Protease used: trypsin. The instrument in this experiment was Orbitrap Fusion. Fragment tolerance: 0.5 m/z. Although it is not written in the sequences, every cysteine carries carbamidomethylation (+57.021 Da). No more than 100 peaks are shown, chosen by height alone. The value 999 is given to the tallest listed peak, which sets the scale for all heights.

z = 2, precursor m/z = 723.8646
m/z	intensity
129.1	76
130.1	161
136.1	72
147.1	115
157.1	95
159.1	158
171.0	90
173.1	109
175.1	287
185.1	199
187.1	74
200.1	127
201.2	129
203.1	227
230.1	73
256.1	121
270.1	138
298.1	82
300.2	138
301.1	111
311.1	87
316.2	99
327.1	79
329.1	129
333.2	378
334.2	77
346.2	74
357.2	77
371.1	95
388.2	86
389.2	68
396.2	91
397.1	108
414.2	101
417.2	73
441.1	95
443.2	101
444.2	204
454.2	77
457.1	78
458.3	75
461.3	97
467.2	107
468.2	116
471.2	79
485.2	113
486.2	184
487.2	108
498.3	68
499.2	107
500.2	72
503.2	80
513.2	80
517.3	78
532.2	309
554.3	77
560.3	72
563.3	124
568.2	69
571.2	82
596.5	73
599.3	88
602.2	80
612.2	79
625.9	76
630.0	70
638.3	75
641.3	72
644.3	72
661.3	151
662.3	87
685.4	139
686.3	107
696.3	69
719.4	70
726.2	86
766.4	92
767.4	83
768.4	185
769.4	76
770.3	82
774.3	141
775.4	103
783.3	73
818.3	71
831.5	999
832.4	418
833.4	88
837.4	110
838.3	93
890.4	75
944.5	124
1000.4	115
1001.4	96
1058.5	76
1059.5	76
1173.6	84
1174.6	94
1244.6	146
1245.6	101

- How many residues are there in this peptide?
  13 residues long.

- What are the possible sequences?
  TTADNIGLEAQWK, secure

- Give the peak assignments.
  129.1 = y(1)-H2O+ | 147.1 = y(1)+ | 159.1 = W immonium | 175.1 = a(2)+ | 185.1 = b(2)-H2O+ | 203.1 = b(2)+ | 256.1 = b(3)-H2O+ | 316.2 = y(2)-NH3+ | 333.2 = y(2)+ | 371.1 = b(4)-H2O+ | 389.2 = b(4)+ | 443.2 = y(3)-H2O+ | 444.2 = y(3)-NH3+ | 461.3 = y(3)+ | 485.2 = b(5)-H2O+ | 486.2 = b(5)-NH3+ | 503.2 = b(5)+ | 532.2 = y(4)+ | 599.3 = b(6)-NH3+ | 644.3 = y(5)-NH3+ | 661.3 = y(5)+ | 768.4 = b(8)-H2O+ | 774.3 = y(6)+ | 831.5 = y(7)+ | 832.4 = y(7)+ iso1 | 944.5 = y(8)+ | 1058.5 = y(9)+ | 1173.6 = y(10)+ | 1244.6 = y(11)+ | 1245.6 = y(11)+ iso1

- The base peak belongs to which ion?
  That peak, m/z 831.5, is y(7)+: the last 7 residues (GLEAQWK), charge 1+.

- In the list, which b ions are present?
  b2, b4 and b5.

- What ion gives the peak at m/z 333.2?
  The peak at m/z 333.2 comes from y(2)+, that is, the last 2 residues (WK), charge 1+.